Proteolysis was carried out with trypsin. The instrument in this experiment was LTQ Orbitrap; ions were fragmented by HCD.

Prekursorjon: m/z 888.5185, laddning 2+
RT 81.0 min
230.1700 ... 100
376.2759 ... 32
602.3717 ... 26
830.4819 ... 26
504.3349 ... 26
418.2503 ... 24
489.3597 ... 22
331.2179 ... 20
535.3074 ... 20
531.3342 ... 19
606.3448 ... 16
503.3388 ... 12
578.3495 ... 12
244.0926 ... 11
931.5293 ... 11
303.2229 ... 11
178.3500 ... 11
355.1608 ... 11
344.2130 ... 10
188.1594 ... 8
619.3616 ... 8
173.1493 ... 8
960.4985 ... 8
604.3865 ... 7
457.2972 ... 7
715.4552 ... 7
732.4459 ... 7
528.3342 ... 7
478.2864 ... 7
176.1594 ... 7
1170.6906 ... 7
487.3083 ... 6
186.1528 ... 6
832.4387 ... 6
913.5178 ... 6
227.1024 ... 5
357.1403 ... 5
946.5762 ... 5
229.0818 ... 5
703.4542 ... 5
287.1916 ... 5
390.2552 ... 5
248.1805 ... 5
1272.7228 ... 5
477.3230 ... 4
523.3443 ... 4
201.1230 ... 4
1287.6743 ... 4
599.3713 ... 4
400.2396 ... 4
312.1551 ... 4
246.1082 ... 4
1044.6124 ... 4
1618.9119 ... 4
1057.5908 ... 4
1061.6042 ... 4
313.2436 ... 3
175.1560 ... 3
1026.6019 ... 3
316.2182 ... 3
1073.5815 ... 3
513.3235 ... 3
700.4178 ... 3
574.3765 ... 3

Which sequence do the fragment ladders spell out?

For the precursor at m/z 888.5185 in charge state 2+, the neutral mass is 1775.022 Da.

y series, reading in from the C-terminus, initial value water plus a proton (19.018):
y1 376.2759: +357.2581 = K(+229.16)
y2 489.3597: +113.0838 = L/I
y3 604.3865: +115.0268 = D
y4 703.4542: +99.0677 = V
y ion 1170.6906: +467.2364 = a gap (residues unknown)
From the final y ion to the whole peptide (MH+): 605.34 = a gap (residues unknown)

The b ions, taken from the N-terminus, build up from a proton (1.007):
b1 331.2179: +330.2106 = T with the terminal +229.16
b2 478.2864: +147.0685 = F
b3 535.3074: +57.0210 = G
b4 606.3448: +71.0374 = A
b6 832.4387: +226.0939 = a gap (could be E + P, in either order)
b7 960.4985: +128.0598 = Q
b8 1073.5815: +113.0830 = L/I
b10 1287.6743: +214.0928 = a gap (could be D + V, in either order)
MH+ less water exceeds the last b ion by 470.34, corresponding to a gap (could be K(+229.16) + L/I, in either order)

That gives [TMT6plex]-TFGA[gap 226.0939]QLVDLK[TMT6plex]; these steps do not settle the rest. L = Leu or Ile.

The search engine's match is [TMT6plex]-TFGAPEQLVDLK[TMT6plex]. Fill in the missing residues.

Gap 226.0939 -> PE (226.095)
Peptide mass: 1775.023 Da (calculated).

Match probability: 99%
Peak assignments:
ion	m/z
cleaved tag	230.1700
a1	303.2229
b1	331.2179
int(PEQ)	355.1608
y1	376.2759
b2	478.2864
y2	489.3597
b3	535.3074
a4	578.3495
y3	604.3865
b4	606.3448
y4	703.4542
b6	832.4387
b7	960.4985
b8	1073.5815
y8	1170.6906
b10	1287.6743